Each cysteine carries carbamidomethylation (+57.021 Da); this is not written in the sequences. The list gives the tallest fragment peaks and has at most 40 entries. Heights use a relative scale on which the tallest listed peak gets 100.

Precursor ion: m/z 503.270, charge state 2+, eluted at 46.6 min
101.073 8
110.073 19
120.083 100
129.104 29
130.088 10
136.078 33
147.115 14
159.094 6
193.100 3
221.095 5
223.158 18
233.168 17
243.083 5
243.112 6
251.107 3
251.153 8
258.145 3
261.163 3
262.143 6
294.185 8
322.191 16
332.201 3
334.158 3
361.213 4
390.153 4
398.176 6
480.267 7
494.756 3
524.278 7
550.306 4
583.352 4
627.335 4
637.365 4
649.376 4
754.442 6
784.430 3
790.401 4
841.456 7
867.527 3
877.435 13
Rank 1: KSYFWFK (prob. 99%)
Modifications: none | Molecular formula: C53H68N10O10 | Calculated mass: 1004.5120 Da | Cleavages seen: 6 of 6 | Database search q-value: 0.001 | Observed mass: 1004.525 Da
Marked peaks: 147.115 y1; 294.185 y2; 480.267 y3; 627.335 y4; 790.401 y5; 877.435 y6; 129.104 y1-H2O; 130.088 y1-NH3; 494.756 p-NH3++; 251.107 int SY; 334.158 int FW; 398.176 int SYF; 120.083 immonium F; 136.078 immonium Y; 159.094 immonium W
Likely co-fragmented peptide: YGFIYVDK (2+), giving 221.095 b2; 262.143 y2; 361.213 y3; 524.278 y4; 637.365 y5; 784.430 y6; 841.456 y7

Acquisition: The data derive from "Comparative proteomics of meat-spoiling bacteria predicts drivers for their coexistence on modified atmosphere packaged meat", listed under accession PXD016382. Recorded for this sample: material: bacterial cells; medium: meat simulation medium; time: exponential growth phase. Proteins were proteolysed with trypsin. The instrument was Q Exactive HF-X, and the fragmentation method was HCD.